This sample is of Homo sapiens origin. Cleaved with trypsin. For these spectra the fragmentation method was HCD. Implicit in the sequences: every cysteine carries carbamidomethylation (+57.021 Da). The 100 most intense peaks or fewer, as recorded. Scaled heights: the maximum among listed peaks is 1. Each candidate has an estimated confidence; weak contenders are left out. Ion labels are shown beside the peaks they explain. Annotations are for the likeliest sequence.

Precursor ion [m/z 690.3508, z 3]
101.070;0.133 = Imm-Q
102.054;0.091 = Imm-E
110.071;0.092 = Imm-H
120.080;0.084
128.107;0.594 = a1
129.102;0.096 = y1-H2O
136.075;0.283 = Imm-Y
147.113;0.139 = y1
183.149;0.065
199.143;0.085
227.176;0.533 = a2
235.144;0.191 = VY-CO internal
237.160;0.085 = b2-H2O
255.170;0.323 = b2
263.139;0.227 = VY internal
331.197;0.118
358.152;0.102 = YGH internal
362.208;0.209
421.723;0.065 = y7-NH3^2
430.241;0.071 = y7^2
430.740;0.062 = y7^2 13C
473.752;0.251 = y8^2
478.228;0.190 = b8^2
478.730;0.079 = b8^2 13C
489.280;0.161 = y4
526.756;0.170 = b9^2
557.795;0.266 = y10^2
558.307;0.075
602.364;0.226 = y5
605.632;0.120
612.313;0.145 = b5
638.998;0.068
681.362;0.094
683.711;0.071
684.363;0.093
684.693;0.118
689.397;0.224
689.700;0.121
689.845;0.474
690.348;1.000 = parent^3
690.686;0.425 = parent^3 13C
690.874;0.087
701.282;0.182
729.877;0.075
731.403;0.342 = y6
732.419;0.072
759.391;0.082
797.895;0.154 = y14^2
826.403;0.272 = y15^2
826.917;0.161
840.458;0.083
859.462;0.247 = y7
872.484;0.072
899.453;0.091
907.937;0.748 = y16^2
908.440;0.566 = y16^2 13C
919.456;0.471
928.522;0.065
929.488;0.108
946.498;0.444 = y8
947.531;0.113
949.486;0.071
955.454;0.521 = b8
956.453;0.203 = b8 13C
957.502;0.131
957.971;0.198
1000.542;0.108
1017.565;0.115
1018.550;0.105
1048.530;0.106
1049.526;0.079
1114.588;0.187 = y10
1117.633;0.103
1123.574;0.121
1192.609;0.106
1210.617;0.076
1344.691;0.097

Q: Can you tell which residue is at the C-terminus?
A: The residue is lysine (K).

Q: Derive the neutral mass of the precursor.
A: First m/z − 1.00728, then × 3: 2068.031 Da.

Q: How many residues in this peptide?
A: A total of 18 residues.

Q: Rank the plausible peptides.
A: [+42.0106]-IVYGHLDDPASQEIERGK
Posterior probability: 99%
Next best: -

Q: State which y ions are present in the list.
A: y1, y4, y5, y6, y7, y8, y10, y14, y15 and y16.